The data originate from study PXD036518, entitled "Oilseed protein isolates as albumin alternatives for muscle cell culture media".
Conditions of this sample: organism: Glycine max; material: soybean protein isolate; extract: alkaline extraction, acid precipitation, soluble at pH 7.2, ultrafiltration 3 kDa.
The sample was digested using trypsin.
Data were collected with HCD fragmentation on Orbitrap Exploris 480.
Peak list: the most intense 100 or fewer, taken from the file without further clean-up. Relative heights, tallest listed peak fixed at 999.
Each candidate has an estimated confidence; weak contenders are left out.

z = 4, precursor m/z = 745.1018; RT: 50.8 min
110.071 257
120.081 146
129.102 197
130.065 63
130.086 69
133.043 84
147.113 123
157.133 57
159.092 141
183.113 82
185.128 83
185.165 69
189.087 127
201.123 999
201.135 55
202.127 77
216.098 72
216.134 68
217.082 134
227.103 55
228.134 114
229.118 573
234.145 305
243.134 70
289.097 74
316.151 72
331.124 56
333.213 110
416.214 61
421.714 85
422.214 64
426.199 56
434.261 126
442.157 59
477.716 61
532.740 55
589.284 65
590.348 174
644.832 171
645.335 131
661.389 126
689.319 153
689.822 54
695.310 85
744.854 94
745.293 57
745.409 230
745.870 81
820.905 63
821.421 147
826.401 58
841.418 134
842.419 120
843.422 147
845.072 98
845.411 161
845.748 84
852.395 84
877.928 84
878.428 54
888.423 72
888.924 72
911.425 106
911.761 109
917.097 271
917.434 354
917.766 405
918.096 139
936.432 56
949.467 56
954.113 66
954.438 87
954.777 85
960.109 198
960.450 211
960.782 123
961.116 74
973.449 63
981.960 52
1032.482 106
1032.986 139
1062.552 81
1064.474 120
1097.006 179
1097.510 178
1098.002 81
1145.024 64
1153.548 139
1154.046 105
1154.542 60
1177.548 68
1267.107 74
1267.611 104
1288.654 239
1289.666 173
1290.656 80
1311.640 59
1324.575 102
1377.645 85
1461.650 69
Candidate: VESEGGLIETWNSQHPELQC[Carbamidomethyl]AGVTVSK and a sodium ion in place of a proton (+21.982 Da), position not fixed by the fragments
Match confidence: 90%
Observed mass: 2976.378 Da
Assignments: 110.071 Imm-H, 129.102 y1-H2O, 130.086 y1-NH3, 133.043 Imm-C(cam), 147.113 y1, 159.092 Imm-W, 189.087 int ES-CO, 201.123 a2, 202.127 a2 13C, 216.098 int SQ, 216.134 y2-H2O, 217.082 int ES, 227.103 int PE, 228.134 int GGL, 229.118 b2, 234.145 y2, 243.134 int EL, 289.097 int QC[Carbamidomethyl], 316.151 b3, 331.124 int SEGG, 333.213 y3, 434.261 y4, 590.348 y6, 644.832 y12^2+, 645.335 y12^2+ 13C, 661.389 y7, 820.905 y15^2+, 821.421 y8, 845.072 y23^3+, 845.411 y23^3+ 13C, 845.748 y23^3+ 13C2, 877.928 y16^2+, 878.428 y16^2+ 13C, 917.097 y25^3+, 917.434 y25^3+ 13C, 917.766 y25^3+ 13C2, 918.096 y25^3+ 13C3, 936.432 b9, 949.467 y9, 960.109 y26^3+, 960.450 y26^3+ 13C, 960.782 y26^3+ 13C2, 961.116 y26^3+ 13C3, 1062.552 y10, 1097.006 y19^2+, 1097.510 y19^2+ 13C, 1098.002 y19^2+ 13C2, 1145.024 y20-NH3^2+, 1153.548 y20^2+, 1154.046 y20^2+ 13C, 1154.542 y20^2+ 13C2, 1267.107 y23^2+, 1267.611 y23^2+ 13C, 1288.654 y12, 1289.666 y12 13C